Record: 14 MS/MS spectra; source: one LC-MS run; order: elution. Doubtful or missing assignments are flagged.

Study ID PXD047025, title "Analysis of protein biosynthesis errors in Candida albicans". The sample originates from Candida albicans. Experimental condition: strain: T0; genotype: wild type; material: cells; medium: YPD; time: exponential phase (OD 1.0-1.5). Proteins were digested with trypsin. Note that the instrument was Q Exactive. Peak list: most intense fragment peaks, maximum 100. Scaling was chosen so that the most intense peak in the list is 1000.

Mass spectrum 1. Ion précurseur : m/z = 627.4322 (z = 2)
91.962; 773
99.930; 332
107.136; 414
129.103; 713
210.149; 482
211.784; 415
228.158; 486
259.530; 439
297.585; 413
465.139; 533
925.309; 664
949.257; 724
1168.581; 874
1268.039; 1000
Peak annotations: 129.103 [y1-18]
Peptide: KILTPIIKSIK
How sure: about even, 40%
Alternatives: nothing close

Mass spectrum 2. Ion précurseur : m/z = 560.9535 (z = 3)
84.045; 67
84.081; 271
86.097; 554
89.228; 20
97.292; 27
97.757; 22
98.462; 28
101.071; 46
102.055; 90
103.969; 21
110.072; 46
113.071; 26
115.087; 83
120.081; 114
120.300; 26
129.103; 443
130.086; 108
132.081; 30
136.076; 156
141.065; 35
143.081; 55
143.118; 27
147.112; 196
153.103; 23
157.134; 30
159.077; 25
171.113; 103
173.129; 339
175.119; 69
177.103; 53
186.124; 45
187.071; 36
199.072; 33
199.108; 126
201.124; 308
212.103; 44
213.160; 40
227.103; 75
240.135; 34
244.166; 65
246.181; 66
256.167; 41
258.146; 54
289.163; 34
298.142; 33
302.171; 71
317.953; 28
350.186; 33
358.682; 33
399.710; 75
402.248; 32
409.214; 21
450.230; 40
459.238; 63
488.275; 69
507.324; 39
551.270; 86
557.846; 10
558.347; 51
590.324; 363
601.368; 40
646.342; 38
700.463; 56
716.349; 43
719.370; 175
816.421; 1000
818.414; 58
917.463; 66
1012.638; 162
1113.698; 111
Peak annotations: none made
Peptide: not identified

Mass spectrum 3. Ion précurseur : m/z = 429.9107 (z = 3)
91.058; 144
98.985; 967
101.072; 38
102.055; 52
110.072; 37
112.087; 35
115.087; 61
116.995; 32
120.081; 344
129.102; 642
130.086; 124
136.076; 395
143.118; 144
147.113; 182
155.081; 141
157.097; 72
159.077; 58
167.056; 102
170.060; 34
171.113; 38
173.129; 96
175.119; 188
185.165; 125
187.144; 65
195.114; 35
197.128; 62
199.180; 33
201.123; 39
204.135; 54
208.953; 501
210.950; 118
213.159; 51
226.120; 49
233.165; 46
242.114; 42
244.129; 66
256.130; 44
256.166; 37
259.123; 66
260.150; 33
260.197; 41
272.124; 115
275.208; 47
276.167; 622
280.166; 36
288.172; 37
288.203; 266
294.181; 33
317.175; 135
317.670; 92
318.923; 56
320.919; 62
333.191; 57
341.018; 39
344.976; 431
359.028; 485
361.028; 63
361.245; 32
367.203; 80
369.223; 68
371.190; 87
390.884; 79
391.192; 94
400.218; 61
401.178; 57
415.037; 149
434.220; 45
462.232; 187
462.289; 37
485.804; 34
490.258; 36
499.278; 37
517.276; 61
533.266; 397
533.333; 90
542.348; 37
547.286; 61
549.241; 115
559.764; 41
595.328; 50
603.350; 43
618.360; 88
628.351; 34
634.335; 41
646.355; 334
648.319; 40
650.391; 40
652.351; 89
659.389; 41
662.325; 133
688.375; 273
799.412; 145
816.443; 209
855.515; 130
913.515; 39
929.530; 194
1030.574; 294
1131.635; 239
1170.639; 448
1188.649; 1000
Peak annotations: 175.119 [y1 +R]; 369.223 [y3 +PP]; 816.443 [y7]; 929.530 [y8 +I]; 1030.574 [y9 +T]; 1131.635 [y10 +T]; 1188.649 [y11 +G]; 157.097 [b2 +VG]; 595.328 [y5-17]; 652.351 [y6-17]; 799.412 [y7-17]; 400.218 [y7-17^2]; 1170.639 [y11-18]; 129.102 [a2]; 112.087 [immonium R-17]; 120.081 [immonium F]
Peptide: VGTTIFGSRPPR
How sure: more likely than not, 80%
Alternatives: nothing close

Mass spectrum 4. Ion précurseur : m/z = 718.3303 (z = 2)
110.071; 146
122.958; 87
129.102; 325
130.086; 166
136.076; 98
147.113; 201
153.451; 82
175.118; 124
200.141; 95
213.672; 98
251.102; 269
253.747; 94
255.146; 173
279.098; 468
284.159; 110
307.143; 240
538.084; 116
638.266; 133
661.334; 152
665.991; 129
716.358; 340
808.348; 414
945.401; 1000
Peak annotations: 147.113 [y1 +K]; 307.143 [y2 +C[Carbamidomethyl]]; 808.348 [y7]; 945.401 [y8 +H]; 279.098 [b2 +DY]; 129.102 [y1-18]; 130.086 [y1-17]; 251.102 [a2]; 110.071 [immonium H]; 136.076 [immonium Y]
Peptide: DYLVHDEGSIC[Carbamidomethyl]K
How sure: highly likely, 90%
Alternatives: nothing close
Chemical formula: C61H94N16O22S | Calculated mass: 1434.6449 Da | Protein match: Mitochondrial 37S ribosomal protein MRPS17 (CAALFM_C400660WA, Q59SJ6) | Residues whose order the peaks leave open: D1-Y2, L3-V4, D6-I10

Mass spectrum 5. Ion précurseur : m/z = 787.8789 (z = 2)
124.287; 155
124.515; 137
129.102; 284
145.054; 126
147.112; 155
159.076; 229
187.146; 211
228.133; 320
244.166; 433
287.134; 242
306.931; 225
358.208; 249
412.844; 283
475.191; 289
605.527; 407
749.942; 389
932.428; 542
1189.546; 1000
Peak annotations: 147.112 [y1 +K]; 244.166 [y2 +P]; 1189.546 [y11]; 159.076 [b2 +SA]; 287.134 [b4 +AG]; 129.102 [y1-18]; 228.133 [internal AGV]
Peptide: SAAGVSSEEVDLDAPK
How sure: highly likely, 90%
Alternatives: nothing close
Chemical formula: C65H107N17O28 | Calculated mass: 1573.7471 Da | Protein match: RNA-binding GTPase (CAALFM_C406210CA, A0A1D8PMJ1) | Residues whose order the peaks leave open: S1-A2, A3-G4, S6-A14

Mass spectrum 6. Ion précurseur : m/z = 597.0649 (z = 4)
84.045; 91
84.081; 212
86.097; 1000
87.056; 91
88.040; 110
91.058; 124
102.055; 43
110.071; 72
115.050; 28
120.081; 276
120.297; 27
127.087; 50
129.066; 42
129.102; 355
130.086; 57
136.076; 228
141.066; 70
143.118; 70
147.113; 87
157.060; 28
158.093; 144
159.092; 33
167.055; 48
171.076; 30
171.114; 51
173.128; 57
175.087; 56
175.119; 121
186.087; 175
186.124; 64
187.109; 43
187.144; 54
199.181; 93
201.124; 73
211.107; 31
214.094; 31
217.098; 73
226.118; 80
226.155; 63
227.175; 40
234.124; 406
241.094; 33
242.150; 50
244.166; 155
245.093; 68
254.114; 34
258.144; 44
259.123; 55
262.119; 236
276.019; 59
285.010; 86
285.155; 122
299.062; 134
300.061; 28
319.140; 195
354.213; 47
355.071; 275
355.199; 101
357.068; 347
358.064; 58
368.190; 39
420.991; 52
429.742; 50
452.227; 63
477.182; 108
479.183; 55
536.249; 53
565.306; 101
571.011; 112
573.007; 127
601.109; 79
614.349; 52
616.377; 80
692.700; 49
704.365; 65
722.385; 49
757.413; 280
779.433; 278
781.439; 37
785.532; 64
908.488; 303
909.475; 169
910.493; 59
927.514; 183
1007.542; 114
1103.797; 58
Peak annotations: none made
Peptide: no peptide assigned

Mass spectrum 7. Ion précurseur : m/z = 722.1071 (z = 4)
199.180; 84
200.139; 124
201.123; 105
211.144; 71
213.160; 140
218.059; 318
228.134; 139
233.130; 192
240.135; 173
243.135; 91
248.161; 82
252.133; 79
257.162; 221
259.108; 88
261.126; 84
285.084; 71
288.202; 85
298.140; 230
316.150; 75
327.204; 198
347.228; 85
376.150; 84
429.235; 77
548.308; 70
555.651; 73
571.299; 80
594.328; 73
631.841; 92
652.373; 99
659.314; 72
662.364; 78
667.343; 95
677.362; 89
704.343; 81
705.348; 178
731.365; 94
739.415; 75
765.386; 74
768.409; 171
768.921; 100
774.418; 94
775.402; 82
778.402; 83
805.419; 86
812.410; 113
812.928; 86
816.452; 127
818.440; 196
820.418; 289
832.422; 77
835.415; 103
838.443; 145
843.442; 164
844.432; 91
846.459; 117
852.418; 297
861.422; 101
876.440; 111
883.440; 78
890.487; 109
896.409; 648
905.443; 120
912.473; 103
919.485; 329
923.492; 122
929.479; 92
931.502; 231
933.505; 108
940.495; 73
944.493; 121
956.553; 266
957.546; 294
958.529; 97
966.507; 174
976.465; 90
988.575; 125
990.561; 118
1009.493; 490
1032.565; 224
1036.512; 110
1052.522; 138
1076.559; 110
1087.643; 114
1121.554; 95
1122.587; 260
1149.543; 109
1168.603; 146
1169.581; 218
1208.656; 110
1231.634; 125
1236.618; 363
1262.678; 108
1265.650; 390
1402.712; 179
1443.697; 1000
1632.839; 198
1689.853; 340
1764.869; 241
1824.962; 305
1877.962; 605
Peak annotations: 248.161 [y2 +TK]; 923.492 [y7]; 1052.522 [y8 +E]; 768.921 [y12^2]; 812.410 [y13^2 +S]; 912.473 [y15^2 +SI]; 852.418 [y21^3]; 218.059 [b2 +GC[Carbamidomethyl]]
Peptide: GC[Carbamidomethyl]IPYDENLSISINEKEYVYHITK
How sure: more likely than not, 75%
Alternatives: nothing close

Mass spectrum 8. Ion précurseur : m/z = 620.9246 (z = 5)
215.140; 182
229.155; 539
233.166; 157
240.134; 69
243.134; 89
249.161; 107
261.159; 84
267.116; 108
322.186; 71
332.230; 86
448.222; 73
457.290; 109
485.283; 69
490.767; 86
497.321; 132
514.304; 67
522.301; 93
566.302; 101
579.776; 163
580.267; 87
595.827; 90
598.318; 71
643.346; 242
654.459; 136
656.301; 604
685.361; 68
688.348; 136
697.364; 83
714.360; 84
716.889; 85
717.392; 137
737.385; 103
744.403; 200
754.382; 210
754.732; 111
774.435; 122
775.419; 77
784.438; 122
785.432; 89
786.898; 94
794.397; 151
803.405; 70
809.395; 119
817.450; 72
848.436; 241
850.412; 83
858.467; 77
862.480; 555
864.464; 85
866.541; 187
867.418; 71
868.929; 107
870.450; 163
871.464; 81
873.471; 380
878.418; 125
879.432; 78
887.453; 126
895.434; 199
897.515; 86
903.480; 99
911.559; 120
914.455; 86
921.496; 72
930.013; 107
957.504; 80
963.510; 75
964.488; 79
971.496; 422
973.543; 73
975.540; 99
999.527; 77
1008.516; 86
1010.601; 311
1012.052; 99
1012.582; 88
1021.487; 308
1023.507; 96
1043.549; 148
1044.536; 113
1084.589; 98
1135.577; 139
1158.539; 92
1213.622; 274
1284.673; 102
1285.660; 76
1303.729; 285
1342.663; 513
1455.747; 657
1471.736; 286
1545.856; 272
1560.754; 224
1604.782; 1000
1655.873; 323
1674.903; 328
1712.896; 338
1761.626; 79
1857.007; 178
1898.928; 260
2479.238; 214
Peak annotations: 858.467 [y7]; 1135.577 [y9 +YN]; 754.382 [y13^2]; 1604.782 [y14 +P]; 848.436 [y24^3]; 914.455 [b9]; 971.496 [b10 +G]; 1084.589 [b11 +L]; 1213.622 [b12 +E]; 1284.673 [b13 +A]; 688.348 [y12-17^2]; 794.397 [y14-17^2]; 598.318 [b12-18^2]
Peptide: YGSLHGSVLGLEAVLPDGTVYNSMHSLRK
How sure: more likely than not, 75%
Alternatives: nothing close

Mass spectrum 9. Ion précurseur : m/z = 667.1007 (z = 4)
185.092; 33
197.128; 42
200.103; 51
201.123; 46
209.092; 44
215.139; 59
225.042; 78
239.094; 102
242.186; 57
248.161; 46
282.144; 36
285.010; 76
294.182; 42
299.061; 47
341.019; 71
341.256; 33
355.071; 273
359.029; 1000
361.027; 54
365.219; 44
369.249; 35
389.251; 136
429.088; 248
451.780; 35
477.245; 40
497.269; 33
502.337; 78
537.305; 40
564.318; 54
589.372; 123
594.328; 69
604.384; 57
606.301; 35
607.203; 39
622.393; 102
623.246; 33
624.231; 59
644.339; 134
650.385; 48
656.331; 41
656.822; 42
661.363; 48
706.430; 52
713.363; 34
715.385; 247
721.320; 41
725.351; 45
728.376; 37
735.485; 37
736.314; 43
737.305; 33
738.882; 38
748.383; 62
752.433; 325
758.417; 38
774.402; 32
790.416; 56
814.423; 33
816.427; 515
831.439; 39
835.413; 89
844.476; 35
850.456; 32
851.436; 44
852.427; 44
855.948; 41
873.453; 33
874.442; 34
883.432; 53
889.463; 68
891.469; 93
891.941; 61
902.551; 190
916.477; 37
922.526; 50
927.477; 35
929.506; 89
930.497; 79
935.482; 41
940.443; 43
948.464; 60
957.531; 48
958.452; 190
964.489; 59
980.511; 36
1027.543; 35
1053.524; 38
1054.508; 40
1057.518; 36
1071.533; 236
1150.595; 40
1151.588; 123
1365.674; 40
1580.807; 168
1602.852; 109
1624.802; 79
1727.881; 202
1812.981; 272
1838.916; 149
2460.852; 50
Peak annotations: 389.251 [y4]; 502.337 [y5 +I]; 589.372 [y6 +S]; 197.128 [y6^3]; 752.433 [y7 +Y]; 922.526 [y9 +GL]; 1602.852 [y15]; 1812.981 [y17 +PL]; 209.092 [b2-17]; 623.246 [b6-18]; 624.231 [b6-17]; 736.314 [b7-18]; 737.305 [b7-17]; 656.331 [b12-18^2]; 656.822 [b12-17^2]; 713.363 [b13-17^2]; 748.383 [b14-18^2]; 1624.802 [b15-18]; 891.941 [b17-18^2]; 948.464 [b18-18^2]
Peptide: QPENGDLVPLHELAETGLYSIGGKK
How sure: highly likely, 90%
Alternatives: nothing close
Chemical formula: C118H189N31O39 | Calculated mass: 2664.3759 Da | Protein match: Large ribosomal subunit protein mL46 (CAALFM_C500820WA, Q59X93) | Residues whose order the peaks leave open: Q1-V8, P9-L10, H11-T16, G17-L18, G22-K25

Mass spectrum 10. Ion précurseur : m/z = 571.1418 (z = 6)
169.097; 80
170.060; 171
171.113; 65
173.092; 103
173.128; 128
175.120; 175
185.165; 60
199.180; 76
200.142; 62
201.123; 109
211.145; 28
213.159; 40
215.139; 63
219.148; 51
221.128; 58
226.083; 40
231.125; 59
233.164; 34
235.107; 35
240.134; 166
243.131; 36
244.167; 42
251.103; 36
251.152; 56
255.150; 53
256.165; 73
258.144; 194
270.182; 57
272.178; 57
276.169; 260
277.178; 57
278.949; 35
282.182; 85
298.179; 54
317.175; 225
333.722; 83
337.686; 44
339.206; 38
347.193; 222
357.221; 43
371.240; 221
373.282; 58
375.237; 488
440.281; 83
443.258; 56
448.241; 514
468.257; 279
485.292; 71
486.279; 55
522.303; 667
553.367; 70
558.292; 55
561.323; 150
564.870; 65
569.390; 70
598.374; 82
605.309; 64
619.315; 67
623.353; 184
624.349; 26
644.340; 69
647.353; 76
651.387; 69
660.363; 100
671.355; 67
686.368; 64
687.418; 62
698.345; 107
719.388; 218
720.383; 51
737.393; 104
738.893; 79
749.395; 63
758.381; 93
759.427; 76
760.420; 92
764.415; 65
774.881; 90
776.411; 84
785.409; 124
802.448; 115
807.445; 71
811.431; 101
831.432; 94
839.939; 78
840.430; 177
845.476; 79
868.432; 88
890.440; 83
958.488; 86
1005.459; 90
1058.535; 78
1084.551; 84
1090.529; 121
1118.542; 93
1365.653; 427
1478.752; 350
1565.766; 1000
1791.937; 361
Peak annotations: none made
Peptide: not identified

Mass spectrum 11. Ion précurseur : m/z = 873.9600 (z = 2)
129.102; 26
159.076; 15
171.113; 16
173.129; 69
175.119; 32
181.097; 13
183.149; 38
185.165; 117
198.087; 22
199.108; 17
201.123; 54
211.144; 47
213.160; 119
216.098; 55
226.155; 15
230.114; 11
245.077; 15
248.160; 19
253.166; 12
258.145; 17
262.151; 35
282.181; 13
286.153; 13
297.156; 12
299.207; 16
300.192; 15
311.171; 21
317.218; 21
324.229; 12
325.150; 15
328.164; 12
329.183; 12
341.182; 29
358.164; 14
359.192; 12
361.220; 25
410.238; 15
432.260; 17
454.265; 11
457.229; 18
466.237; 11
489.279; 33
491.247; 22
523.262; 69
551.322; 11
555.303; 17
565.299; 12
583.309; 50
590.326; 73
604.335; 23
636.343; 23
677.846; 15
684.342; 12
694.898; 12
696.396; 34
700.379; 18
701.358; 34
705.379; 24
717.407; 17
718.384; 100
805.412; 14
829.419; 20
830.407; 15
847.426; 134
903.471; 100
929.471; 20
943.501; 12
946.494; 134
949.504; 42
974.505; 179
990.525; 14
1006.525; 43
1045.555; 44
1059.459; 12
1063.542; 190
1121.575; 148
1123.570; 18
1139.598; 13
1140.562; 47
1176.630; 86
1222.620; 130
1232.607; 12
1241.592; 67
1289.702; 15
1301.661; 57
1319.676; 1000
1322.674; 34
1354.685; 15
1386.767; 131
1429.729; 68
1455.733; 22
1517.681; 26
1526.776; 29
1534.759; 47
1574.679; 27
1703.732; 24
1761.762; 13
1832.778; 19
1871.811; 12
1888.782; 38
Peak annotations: none made
Peptide: none found
Seems to contain ions of: SIGTPLIGGPFTLQDTK (2+), giving 201.123 [b2]; 248.160 [y2]; 258.145 [b3]; 359.192 [b4]; 491.247 [y4]; 705.379 [y6]; 949.504 [y8]; 1006.525 [y9]; 1063.542 [y10]; 1176.630 [y11]; 1289.702 [y12]; 1386.767 [y13]

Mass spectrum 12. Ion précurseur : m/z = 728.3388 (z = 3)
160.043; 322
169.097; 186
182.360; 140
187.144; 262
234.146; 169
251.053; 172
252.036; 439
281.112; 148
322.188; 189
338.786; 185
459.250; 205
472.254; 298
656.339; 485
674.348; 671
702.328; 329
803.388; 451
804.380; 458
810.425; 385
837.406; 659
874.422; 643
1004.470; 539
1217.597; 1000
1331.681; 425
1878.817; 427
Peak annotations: none made
Peptide: unidentified

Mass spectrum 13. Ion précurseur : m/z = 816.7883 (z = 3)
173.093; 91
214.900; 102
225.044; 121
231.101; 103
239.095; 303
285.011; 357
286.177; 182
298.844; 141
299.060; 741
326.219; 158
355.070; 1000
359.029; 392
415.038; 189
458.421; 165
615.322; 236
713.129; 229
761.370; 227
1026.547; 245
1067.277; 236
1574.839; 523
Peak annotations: 1574.839 [y14]; 173.093 [b2 +TA]; 286.177 [b3 +I]
Peptide: TAIITFNIPSKLNALNGEQYLK
How sure: about even, 60%
Alternatives: nothing close

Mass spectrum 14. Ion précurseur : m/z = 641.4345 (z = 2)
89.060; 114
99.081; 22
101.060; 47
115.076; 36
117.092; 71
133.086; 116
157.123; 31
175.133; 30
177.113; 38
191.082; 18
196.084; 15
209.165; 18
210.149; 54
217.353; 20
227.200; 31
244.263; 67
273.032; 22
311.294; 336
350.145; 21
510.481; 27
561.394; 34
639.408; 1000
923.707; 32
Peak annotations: none made
Peptide: no peptide assigned